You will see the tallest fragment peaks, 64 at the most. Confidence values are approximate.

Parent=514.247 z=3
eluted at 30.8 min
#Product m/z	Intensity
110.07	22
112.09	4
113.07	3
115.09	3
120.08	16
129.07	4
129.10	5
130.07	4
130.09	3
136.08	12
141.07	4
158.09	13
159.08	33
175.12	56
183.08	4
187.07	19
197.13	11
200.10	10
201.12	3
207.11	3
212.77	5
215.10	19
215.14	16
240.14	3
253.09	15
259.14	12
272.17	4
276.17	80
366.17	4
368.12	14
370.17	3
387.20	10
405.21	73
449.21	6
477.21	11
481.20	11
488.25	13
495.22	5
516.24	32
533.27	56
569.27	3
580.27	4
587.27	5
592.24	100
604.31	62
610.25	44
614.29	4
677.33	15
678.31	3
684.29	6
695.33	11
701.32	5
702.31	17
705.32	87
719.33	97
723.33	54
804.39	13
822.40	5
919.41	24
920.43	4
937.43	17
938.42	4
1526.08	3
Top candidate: ELDHDLVDAQETR
Est. probability: 99%
Competing matches: n/a
Modified residues: none; Formula: C63H101N19O26; Theoretical neutral mass: 1539.7165 Da; Matched intensity: 87%; Backbone bonds with an ion: 9 of 12; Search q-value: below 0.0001; Precursor neutral mass: 1539.719 Da
Fragment ions:
110.07: imm H
112.09: imm R-NH3
158.09: y1-NH3+
159.08: int. DA-CO
175.12: y1+
187.07: int. DA
200.10: int. AQ
215.10: int. VD
215.14: a2+
253.09: int. DH
259.14: y2-NH3+
276.17: y2+
366.17: int. LDH
368.12: int. DHD
387.20: y3-H2O+
405.21: y3+
477.21: b4-H2O+
481.20: int. LDHD
495.22: b4+
516.24: y4-NH3+
533.27: y4+
587.27: y5-NH3+
592.24: b5-H2O+
604.31: y5+
610.25: b5+
695.33: a6+
701.32: y6-H2O+
702.31: y6-NH3+
705.32: b6-H2O+
719.33: y6+
723.33: b6+
804.39: b7-H2O+
822.40: b7+
919.41: b8-H2O+
937.43: b8+

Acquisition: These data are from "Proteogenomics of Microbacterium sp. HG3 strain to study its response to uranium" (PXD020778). Organism(s): Microbacterium sp. Proteins were digested with trypsin. Spectra were acquired on Q Exactive HF.